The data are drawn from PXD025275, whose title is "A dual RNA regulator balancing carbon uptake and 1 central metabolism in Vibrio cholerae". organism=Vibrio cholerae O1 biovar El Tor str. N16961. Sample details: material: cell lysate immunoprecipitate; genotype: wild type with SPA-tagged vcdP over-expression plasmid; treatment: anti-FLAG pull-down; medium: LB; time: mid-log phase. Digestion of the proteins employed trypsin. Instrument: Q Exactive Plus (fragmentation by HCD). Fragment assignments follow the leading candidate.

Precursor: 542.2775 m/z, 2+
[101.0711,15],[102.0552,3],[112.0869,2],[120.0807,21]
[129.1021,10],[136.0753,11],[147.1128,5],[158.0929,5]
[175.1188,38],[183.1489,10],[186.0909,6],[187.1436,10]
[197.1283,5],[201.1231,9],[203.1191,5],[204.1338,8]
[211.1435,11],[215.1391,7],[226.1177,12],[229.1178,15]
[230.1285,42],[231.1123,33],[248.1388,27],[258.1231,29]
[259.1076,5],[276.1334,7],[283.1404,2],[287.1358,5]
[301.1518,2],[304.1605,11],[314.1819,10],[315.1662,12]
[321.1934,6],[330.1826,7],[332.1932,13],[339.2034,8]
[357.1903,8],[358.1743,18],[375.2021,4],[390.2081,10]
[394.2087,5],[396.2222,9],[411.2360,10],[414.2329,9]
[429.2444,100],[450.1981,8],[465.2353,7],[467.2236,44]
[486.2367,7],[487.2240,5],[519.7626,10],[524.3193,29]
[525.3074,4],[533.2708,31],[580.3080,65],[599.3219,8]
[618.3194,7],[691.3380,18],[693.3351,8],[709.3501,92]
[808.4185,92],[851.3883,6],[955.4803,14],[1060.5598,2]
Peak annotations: y(1) 175.1188; y(2) 304.1605; y(3) 467.2236; y(4) 580.3080; y(5) 709.3501; y(6) 808.4185; y(7) 955.4803; b(2) 276.1334; b(3) 375.2021; y(1)-NH3 158.0929; y(2)-NH3 287.1358; y(3)-NH3 450.1981; y(5)-H2O 691.3380; b(2)-H2O 258.1231; b(2)-NH3 259.1076; b(3)-H2O 357.1903; b(3)-NH3 358.1743; b(4)-H2O 486.2367; b(5)-H2O 599.3219; a(1) 101.0711; a(2) 248.1388; precursor-H2O++ 533.2708; int(VE-CO) 201.1231; int(VE) 229.1178; immonium E 102.0552; immonium R-NH3 112.0869; immonium F 120.0807; immonium Y 136.0753
Interpretation: QFVELYER
Est. probability: 99%
PTMs: none; Molecular formula: C50H74N12O15; Share of listed intensity explained: 58%; Bond coverage: 7 of 7; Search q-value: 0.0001